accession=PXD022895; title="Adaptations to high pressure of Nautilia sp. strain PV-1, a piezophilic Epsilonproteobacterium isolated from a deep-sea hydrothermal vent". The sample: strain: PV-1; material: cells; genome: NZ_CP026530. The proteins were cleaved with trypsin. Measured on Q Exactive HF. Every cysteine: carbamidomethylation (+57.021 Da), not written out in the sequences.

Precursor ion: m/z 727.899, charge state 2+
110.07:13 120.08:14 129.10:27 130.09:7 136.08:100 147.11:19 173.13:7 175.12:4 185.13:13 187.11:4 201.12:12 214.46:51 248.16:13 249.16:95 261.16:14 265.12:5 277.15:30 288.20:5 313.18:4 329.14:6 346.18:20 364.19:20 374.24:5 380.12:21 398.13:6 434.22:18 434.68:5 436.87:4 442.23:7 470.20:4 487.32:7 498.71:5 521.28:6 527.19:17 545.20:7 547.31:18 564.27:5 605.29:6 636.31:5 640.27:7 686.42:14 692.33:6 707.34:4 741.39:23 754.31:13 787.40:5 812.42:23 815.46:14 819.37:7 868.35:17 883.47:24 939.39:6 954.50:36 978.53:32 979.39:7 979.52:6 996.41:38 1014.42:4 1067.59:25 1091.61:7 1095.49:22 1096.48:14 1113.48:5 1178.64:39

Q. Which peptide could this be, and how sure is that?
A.
* YISLYEAQLLNK (99%)

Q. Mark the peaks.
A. immonium Y at 136.08 | a2 at 249.16 | y10 at 1178.64 | y8 at 978.53 | b2 at 277.15 | y1-H2O at 129.10 | b3 at 364.19 | b3-H2O at 346.18 | y1 at 147.11 | y6 at 686.42 | y2 at 261.16 | y7 at 815.46 | IS internal at 201.12 | IS-CO internal at 173.13 | y4 at 487.32 | y1-NH3 at 130.09 | EAQL internal at 442.23 | y9 at 1091.61 | EAQ internal at 329.14 | y3 at 374.24